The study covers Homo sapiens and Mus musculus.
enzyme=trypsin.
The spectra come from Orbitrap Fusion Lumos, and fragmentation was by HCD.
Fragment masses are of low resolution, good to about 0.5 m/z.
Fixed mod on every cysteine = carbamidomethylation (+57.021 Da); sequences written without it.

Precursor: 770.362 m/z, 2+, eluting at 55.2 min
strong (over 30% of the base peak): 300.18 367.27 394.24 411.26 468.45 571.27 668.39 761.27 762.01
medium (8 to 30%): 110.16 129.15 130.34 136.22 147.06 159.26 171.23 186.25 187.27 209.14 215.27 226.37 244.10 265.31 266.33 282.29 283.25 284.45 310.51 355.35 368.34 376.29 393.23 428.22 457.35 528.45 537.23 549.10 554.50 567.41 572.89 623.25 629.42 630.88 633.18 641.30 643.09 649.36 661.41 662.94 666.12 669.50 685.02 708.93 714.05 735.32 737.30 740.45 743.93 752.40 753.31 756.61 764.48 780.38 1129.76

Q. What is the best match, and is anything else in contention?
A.
  (pyro)-QNGQCSLTTVTGYK | 0.99

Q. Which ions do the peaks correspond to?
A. y1-H2O = 129.15 | imm(Y) = 136.22 | y1 = 147.06 | b2-NH3 = 209.14 | b2 = 226.37 | b3-H2O = 265.31 | b3 = 283.25 | y2 = 310.51 | y3 = 367.27 | y3 M+1 = 368.34 | b4-H2O = 393.23 | b4-NH3 = 394.24 | b4 = 411.26 | y4 = 468.45 | y5 = 567.41 | b5 = 571.27 | y11++ = 629.42 | b6-NH3 = 641.30 | y6 = 668.39 | y6 M+1 = 669.50 | b7-H2O = 753.31 | prec-H2O++ = 761.27 | y10 = 1129.76

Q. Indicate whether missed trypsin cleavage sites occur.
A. No, none.

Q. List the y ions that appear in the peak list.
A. y1, y2, y3, y4, y5, y6, y10 and y11.

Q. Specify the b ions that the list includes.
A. b2, b3, b4 and b5.

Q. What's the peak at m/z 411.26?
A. That's b4 at m/z 411.26, in other words the first 4 residues (QNGQ), charge 1+.